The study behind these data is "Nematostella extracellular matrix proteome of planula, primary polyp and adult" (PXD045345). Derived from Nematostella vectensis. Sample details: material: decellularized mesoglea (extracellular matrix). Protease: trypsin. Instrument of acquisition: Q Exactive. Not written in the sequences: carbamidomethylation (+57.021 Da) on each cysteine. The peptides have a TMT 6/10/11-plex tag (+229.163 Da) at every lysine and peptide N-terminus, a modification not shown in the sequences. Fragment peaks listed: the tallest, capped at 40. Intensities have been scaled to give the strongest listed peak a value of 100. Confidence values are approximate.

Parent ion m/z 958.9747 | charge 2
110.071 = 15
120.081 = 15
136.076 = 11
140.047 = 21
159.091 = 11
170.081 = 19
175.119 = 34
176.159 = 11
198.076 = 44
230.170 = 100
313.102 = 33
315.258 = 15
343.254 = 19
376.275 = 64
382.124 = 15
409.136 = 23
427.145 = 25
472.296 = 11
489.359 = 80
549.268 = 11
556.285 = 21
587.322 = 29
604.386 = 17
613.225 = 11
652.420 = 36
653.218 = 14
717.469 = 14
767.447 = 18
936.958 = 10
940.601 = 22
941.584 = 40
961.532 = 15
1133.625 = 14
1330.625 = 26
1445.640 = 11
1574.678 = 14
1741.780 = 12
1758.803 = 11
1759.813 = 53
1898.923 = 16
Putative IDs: {"LEDNTETTVEAYFR": 0.90}
Theoretical neutral mass: 1915.9366 Da
Explained intensity: 32%
Bonds covered: 5 of 13
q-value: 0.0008
Order not fixed by the main ion series: N4-E10, A11-F13
Peak identities: 175.119 y1 +R | 556.285 y4 +AYF | 1330.625 y11 | 1445.640 y12 +D | 1574.678 y13 +E | 343.254 b1 +L | 472.296 b2 +E | 587.322 b3 +D | 549.268 y9-18^2+ | 315.258 a1 | 120.081 imm. F | 136.076 imm. Y | 230.170 cleaved tag